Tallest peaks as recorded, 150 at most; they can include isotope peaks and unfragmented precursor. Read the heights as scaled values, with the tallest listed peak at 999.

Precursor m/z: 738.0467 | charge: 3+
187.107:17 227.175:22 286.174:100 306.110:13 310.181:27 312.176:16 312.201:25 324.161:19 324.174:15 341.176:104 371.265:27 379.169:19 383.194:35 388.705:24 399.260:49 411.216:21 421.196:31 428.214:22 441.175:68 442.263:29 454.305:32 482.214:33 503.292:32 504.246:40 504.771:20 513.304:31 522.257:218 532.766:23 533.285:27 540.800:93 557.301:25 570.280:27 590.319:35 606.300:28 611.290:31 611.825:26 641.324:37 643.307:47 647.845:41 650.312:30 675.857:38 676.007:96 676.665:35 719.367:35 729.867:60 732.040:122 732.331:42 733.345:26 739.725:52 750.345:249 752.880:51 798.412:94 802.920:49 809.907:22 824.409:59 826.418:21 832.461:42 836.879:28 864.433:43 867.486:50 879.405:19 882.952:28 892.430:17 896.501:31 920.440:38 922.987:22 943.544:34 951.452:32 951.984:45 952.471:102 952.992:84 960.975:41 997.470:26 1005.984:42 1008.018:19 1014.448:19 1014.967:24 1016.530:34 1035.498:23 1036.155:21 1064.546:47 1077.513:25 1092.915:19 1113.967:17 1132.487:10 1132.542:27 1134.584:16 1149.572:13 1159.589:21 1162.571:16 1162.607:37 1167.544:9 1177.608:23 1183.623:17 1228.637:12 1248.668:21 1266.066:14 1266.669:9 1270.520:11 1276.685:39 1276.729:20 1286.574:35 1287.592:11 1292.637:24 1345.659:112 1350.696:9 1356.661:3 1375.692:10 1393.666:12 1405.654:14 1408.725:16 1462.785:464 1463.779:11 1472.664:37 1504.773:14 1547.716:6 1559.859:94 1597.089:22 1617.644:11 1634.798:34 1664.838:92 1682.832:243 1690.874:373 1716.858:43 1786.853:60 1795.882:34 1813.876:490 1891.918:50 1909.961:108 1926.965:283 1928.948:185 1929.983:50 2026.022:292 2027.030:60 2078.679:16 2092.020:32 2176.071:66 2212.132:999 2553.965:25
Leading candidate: SVVLMSHLGRPDGIPMPDKY (confidence 99%)
Mods: none; Backbone bonds with an ion: 14 of 19; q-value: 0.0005; Protein's organism: Mus musculus; Neutral mass: 2211.118 Da
Peak identities:
187.107,b2
286.174,b3
310.181,y2
371.265,a4
383.194,internal PDGI
399.260,b4
504.246,y4-H2O
522.257,y4
540.800,b10(2+)
611.290,internal PDGIPM
729.867,y13(2+)
732.040,precursor-H2O(3+)
732.331,y6-H2O
750.345,y6
798.412,y14(2+)
867.486,b8
920.440,y8
951.984,b18(2+)
1035.498,y9
1132.542,y10
1345.659,y12
1462.785,b14
1463.779,b14 M+1
1559.859,b15
1664.838,y15-H2O
1682.832,y15
1690.874,b16
1795.882,y16-H2O
1813.876,y16
1909.961,y17-NH3
1926.965,y17
2026.022,y18
2027.030,y18 M+1
2212.132,precursor

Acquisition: Sample origin: Mus musculus. Sample details: material: sperm from caudal epididymis; time: 8 weeks old; multiplexed genotypes: Tmem232 knockout and wild type. Proteolysis: trypsin. Instrument = timsTOF Pro. Fragments with a clear isotope pattern were recalculated as singly charged ions.